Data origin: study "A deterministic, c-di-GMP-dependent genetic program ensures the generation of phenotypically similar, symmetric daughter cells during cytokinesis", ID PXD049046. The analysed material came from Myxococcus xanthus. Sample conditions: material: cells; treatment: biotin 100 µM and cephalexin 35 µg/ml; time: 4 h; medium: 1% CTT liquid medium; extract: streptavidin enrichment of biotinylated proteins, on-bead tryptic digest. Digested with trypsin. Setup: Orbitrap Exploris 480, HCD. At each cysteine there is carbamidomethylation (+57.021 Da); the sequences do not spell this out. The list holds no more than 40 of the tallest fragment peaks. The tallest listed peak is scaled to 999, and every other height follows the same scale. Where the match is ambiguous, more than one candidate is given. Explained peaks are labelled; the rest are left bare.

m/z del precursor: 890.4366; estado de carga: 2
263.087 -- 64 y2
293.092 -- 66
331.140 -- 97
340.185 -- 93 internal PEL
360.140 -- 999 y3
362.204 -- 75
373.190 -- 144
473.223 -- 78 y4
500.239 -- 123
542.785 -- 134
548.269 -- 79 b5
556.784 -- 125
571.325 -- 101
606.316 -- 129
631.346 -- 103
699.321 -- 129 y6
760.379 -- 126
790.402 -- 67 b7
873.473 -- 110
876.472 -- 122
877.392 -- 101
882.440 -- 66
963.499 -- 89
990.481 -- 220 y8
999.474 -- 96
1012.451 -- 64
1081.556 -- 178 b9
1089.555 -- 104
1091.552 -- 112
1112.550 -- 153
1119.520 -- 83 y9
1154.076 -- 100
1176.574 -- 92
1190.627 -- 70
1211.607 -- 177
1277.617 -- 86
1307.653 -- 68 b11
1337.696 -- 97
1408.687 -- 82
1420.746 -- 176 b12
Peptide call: AVVDYLEKYPELPED [almost certain]
Calculated mass: 1778.8614 Da; Explained intensity: 43%; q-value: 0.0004; Measured neutral mass: 1778.859 Da; Peptide ends: one end was not made by the enzyme